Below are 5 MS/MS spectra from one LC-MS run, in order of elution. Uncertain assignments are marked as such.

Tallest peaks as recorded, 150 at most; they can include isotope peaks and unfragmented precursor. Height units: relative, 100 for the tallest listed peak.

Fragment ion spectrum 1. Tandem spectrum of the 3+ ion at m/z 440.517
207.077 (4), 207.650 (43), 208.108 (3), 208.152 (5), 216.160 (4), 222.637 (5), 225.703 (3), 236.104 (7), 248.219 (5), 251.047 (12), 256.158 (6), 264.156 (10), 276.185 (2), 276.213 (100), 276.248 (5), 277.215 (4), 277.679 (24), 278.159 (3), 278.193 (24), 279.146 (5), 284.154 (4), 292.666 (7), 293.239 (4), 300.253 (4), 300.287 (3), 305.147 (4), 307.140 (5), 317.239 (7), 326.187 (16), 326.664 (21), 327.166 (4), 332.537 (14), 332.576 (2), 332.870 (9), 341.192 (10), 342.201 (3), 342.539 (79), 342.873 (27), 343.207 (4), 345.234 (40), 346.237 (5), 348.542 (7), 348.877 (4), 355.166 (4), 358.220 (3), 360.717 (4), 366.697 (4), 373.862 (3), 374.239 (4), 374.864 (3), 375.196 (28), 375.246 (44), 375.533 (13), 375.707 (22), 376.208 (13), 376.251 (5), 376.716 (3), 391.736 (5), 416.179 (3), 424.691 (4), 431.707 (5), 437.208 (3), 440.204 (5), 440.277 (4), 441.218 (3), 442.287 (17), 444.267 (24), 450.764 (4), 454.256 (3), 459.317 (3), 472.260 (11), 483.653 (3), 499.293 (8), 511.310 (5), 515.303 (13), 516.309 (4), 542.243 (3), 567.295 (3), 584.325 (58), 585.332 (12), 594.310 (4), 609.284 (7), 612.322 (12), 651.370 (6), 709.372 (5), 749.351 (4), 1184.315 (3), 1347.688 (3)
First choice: unidentified

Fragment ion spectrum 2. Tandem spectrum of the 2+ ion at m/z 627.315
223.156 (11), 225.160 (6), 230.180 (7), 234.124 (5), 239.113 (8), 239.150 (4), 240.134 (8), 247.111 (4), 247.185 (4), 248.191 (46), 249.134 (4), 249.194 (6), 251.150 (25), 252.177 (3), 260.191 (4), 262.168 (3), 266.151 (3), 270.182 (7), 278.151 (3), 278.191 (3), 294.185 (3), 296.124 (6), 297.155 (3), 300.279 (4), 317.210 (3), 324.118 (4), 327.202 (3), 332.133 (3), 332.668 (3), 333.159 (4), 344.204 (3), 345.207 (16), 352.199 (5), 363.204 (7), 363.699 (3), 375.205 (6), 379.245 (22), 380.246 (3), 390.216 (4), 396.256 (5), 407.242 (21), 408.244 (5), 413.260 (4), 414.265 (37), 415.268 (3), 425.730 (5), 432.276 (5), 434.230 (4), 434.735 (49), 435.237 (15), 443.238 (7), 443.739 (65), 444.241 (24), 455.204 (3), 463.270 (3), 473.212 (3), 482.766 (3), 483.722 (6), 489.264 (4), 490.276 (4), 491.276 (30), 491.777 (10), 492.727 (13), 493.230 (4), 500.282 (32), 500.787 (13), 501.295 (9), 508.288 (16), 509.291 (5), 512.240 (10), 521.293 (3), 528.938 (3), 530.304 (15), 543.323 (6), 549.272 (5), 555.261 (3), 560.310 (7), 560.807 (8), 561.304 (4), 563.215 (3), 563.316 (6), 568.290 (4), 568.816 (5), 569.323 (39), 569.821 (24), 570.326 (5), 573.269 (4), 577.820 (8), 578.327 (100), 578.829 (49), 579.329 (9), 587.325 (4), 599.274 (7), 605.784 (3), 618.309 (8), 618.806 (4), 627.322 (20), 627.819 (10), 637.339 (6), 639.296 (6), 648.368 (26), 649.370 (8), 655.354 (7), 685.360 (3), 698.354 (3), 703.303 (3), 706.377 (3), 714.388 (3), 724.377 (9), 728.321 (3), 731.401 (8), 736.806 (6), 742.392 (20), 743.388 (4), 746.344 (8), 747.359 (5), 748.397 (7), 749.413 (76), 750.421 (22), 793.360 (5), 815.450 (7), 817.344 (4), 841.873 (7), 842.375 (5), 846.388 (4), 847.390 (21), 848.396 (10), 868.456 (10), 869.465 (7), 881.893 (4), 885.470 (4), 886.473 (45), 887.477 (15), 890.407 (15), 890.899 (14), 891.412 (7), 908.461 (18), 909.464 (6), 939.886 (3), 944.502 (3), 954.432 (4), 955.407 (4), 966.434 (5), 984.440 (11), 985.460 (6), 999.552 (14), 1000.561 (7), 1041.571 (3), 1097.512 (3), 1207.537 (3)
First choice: GVLHTFSPS(ph)PK(+4), 98%
Molecular formula: C54H81[2H]4N14O18P
Assignments: y2-H2O at 230.180, HT internal at 239.113, y2 at 248.191, y2 M+1 at 249.194, y5-H3PO4++ at 251.150, b3 at 270.182, y3-H3PO4 at 317.210, LHT internal at 352.199, y7-H3PO4++ at 375.205, a4 at 379.245, a4 M+1 at 380.246, b4 at 407.242, b4 M+1 at 408.244, y4-H3PO4 at 414.265, y4-H3PO4 M+1 at 415.268, y8-H3PO4++ at 443.739, y8-H3PO4++ M+1 at 444.241, HTFS internal at 473.212, y8-H2O++ at 483.722, b5-H2O at 490.276, y8++ at 492.727, y8++ M+1 at 493.230, y9-H3PO4++ at 500.282, y9-H3PO4++ M+1 at 500.787, y5-H3PO4 at 501.295, b5 at 508.288, b5 M+1 at 509.291, y4 at 512.240, y9++ at 549.272, precursor-H3PO4++ at 578.327, precursor-H3PO4++ M+1 at 578.829, precursor-H3PO4++ M+2 at 579.329, y5 at 599.274, precursor-H2O++ at 618.309, precursor-H2O++ M+1 at 618.806, b6-H2O at 637.339, y6-H3PO4 at 648.368, y6-H3PO4 M+1 at 649.370, b6 at 655.354, b7-H2O at 724.377, y6-H2O at 728.321, b7 at 742.392, y6 at 746.344, y7-H3PO4 at 749.413, y7-H3PO4 M+1 at 750.421, y7 at 847.390, y7 M+1 at 848.396, y8-H3PO4 at 886.473, y8-H3PO4 M+1 at 887.477, b9-H3PO4 at 908.461, b9-H3PO4 M+1 at 909.464, y8-H2O at 966.434, y8 at 984.440, y9-H3PO4 at 999.552, y9-H3PO4 M+1 at 1000.561, y9 at 1097.512

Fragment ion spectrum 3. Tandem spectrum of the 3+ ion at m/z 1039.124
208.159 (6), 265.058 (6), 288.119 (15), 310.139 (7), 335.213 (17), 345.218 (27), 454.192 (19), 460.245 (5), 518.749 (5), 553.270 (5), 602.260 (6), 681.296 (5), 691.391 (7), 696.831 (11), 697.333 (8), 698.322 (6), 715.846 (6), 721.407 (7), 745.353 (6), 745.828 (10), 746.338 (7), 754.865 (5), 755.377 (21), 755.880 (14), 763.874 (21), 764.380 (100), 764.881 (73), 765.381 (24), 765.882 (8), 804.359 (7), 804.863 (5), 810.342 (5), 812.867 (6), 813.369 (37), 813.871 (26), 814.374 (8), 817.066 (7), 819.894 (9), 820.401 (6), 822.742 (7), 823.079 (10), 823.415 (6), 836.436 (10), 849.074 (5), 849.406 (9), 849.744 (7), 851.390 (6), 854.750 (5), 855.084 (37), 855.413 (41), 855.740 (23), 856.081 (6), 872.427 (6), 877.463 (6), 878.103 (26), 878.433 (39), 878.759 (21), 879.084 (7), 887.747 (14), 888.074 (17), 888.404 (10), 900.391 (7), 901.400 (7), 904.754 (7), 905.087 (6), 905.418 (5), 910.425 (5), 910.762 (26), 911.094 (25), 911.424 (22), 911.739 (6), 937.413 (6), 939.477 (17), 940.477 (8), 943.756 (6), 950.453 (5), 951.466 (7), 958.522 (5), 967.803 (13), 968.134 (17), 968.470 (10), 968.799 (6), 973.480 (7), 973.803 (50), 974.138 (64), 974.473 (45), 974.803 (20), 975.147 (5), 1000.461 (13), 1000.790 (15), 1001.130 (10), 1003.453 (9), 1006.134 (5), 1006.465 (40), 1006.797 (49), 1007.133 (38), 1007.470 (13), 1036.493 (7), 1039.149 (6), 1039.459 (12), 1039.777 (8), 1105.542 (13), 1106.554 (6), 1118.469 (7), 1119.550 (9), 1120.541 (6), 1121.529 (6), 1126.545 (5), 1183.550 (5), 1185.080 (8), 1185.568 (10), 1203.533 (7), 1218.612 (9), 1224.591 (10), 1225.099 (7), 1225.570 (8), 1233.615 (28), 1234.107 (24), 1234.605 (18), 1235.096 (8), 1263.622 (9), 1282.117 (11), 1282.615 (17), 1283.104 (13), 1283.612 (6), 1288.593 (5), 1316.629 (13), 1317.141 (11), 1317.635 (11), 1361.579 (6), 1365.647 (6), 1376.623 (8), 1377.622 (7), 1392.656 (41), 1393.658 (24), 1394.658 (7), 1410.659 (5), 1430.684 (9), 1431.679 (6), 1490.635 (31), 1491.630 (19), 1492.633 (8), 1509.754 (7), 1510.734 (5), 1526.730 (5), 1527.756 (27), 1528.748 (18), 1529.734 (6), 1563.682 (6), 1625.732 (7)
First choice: TGEPS(ph)PPHDILHEPPDVVS(ph)DDEK(+4)DHGK(+4), 99%
Molecular formula: C126H185[2H]8N35O53P2
Assignments: y2 at 208.159, PS(ph) internal at 265.058, b3 at 288.119, PPD internal at 310.139, y3 at 345.218, b5-H3PO4 at 454.192, y4 at 460.245, b12++ at 681.296, b13-H3PO4++ at 696.831, b13-H3PO4++ M+1 at 697.333, y13-H3PO4++ at 715.846, y6 at 721.407, b14-H3PO4++ at 745.353, b13++ at 745.828, y14-H3PO4++ at 764.380, y14-H3PO4++ M+1 at 764.881, y14-H3PO4++ M+2 at 765.381, y14-H3PO4++ M+3 at 765.882, y14-H2O++ at 804.359, y14-H2O++ M+1 at 804.863, y14++ at 813.369, y14++ M+1 at 813.871, y14++ M+2 at 814.374, y7 at 836.436, b16-H3PO4++ at 851.390, b16++ at 900.391, y16-H2O++ at 937.413, b18-H3PO4++ at 950.453, y8 at 951.466, precursor-H3PO4+++ at 1006.465, precursor-H3PO4+++ M+1 at 1006.797, precursor-H3PO4+++ M+2 at 1007.133, precursor-H3PO4+++ M+3 at 1007.470, y9 at 1118.469, y10-H3PO4 at 1119.550, b11-H3PO4 at 1126.545, y21-H3PO4++ at 1185.080, y11-H3PO4 at 1218.612, y21-NH3++ at 1225.570, y22-H3PO4++ at 1233.615, y22-H3PO4++ M+1 at 1234.107, y22-H3PO4++ M+2 at 1234.605, y22-H3PO4++ M+3 at 1235.096, b12-H3PO4 at 1263.622, b12 at 1361.579, y24-H3PO4++ at 1365.647, b13-H3PO4 at 1392.656, b13-H3PO4 M+1 at 1393.658, b13-H3PO4 M+2 at 1394.658, y13-H3PO4 at 1430.684, y13-H3PO4 M+1 at 1431.679, b13 at 1490.635, b13 M+1 at 1491.630, b13 M+2 at 1492.633, y14-H3PO4 at 1527.756, y14-H3PO4 M+1 at 1528.748, y14 at 1625.732

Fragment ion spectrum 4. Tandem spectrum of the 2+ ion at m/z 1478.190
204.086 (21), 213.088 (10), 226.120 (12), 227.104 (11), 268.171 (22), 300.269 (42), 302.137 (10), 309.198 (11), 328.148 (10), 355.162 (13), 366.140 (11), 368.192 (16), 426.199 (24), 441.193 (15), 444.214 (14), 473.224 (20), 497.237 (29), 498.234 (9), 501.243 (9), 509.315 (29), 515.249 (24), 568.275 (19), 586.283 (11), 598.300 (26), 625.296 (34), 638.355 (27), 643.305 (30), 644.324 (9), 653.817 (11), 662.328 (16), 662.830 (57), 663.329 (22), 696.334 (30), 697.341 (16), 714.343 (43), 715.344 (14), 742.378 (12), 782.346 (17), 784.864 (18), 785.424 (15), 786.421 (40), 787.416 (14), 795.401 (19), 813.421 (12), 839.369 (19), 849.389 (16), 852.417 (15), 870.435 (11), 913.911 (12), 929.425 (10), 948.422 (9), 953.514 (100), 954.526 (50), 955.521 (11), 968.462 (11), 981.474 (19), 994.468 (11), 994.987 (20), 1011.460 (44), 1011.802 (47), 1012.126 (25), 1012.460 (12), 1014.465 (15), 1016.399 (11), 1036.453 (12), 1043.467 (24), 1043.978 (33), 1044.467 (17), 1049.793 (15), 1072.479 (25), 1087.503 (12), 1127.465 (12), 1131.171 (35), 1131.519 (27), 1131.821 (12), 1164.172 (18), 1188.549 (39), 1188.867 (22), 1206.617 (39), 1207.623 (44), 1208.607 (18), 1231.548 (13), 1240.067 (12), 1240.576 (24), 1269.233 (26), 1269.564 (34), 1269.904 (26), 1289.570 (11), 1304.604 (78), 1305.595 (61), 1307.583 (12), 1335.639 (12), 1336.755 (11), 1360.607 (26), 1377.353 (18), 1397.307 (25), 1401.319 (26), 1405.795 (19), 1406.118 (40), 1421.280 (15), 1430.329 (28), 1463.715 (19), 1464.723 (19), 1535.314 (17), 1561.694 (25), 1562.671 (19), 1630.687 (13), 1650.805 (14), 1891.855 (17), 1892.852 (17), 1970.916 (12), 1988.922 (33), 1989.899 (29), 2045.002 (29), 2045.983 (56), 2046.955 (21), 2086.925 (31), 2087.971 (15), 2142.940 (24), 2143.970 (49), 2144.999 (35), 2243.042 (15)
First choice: ETAAAAAGAVGPPGSWGAEPSS(ph)PAFEQLSR(+6), 85%; else ETAAAAAGAVGPPGSWGAEPS(ph)SPAFEQLSR(+6), 15%
The doubt is over which residue is modified.
Molecular formula: C119[13C]6H190N35O46P
Assignments (first sequence): b2-H2O at 213.088, y2 at 268.171, b3 at 302.137, b4-H2O at 355.162, b5-H2O at 426.199, b5 at 444.214, b6-H2O at 497.237, y4 at 509.315, b6 at 515.249, b7-H2O at 568.275, b7 at 586.283, b8-H2O at 625.296, y5 at 638.355, b8 at 643.305, b9-H2O at 696.334, b9-H2O M+1 at 697.341, b9 at 714.343, b9 M+1 at 715.344, y6 at 785.424, b10-H2O at 795.401, b10 at 813.421, b11-H2O at 852.417, b11 at 870.435, y8 at 953.514, y19-H3PO4++ at 994.468, y19++ at 1043.467, y19++ M+1 at 1043.978, y11-H3PO4 at 1206.617, y11-H3PO4 M+1 at 1207.623, b15 at 1208.607, y11 at 1304.604, y12-H3PO4 at 1335.639, y14-H3PO4 at 1463.715, y14-H3PO4 M+1 at 1464.723, y14 at 1561.694, y17 at 1891.855, y17 M+1 at 1892.852, y18-H2O at 1970.916, y18 at 1988.922, y20-H3PO4 at 2045.002, y20 at 2142.940

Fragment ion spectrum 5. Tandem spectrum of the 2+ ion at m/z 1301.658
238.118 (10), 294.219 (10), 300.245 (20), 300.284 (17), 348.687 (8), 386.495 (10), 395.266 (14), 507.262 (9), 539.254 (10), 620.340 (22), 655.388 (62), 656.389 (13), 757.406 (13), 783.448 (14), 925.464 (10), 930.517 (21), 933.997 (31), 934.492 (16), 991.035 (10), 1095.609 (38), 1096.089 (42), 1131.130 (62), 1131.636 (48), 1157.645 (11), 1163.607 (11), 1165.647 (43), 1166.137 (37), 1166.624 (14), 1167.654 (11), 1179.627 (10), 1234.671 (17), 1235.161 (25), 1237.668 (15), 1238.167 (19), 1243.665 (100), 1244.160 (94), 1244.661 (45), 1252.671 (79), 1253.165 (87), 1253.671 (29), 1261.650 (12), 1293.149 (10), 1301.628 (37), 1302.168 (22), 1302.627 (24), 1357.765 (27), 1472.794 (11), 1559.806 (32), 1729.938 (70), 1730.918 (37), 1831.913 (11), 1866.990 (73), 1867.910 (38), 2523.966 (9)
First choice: S(ph)SSAPLIHGLSDLSQVFQPYTLR(+6), 75%; else SSS(ph)APLIHGLSDLSQVFQPYTLR(+6), 20%
The doubt is over which residue is modified.
Assignments (first sequence): y2 at 294.219, y3 at 395.266, y5 at 655.388, y5 M+1 at 656.389, y6 at 783.448, y7 at 930.517, y16++ at 933.997, y16++ M+1 at 934.492, y19++ at 1095.609, y20++ at 1131.130, y20++ M+1 at 1131.636, y9 at 1157.645, y21-H2O++ at 1165.647, precursor-H3PO4++ at 1252.671, precursor-H3PO4++ M+1 at 1253.165, precursor-H3PO4++ M+2 at 1253.671, precursor-NH3++ at 1293.149, y11 at 1357.765, y12 at 1472.794, y13 at 1559.806, y15 at 1729.938, y16 at 1866.990

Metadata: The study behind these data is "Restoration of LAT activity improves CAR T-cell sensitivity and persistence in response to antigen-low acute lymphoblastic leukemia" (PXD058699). The sample was obtained from Homo sapiens. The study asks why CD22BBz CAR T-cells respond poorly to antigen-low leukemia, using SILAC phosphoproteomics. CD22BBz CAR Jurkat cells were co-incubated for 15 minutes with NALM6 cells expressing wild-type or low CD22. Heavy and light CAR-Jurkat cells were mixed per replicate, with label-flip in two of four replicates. The sample: strain: Jurkat (CD22BBz CAR clone) co-incubated with NALM6; material: cells; time: 15 min co-incubation; extract: phosphopeptides (TiO2 and Fe-NTA enrichment); fraction: high pH fraction 5. The proteins were cleaved with trypsin. Fragmentation: HCD; instrument: Q Exactive HF-X.